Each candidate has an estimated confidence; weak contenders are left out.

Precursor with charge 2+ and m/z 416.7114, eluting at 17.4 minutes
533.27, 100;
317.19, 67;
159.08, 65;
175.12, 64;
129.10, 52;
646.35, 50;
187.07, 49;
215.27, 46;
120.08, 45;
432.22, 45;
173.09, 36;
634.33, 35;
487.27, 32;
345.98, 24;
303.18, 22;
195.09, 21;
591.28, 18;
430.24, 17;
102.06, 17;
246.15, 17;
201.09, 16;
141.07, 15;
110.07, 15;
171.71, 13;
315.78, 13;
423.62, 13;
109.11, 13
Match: DALTDAAR (0.99)
Elemental formula: C33H57N11O14
Theoretical neutral mass: 831.4086 Da
Cleavages seen: 6 of 7
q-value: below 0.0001
Observed mass: 831.408 Da
Residues whose order the peaks leave open: D1-A2
Identified fragments:
a2+ 159.08
y1+ 175.12
b2+ 187.07
y2+ 246.15
y3+ 317.19
y4+ 432.22
y5+ 533.27
y6+ 646.35

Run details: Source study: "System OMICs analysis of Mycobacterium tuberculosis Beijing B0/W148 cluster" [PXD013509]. The sample is from Mycobacterium tuberculosis. Proteogenomic and multi-omics characterisation of Mycobacterium tuberculosis strain RUS_B0, a representative of the Beijing B0/W148 cluster, compared with reference strain H37Rv. Label-free proteomics of cultured cells was combined with genome and RNA-seq data to find expression differences, correct gene start sites and identify new genes; the H37Rv proteome came from a separate dataset. Sample details: material: cells; medium: Middlebrook 7H9 with OADC; extract: whole-cell lysate, in-gel trypsin digest. Proteolytic enzyme: trypsin. Instrument | Q Exactive.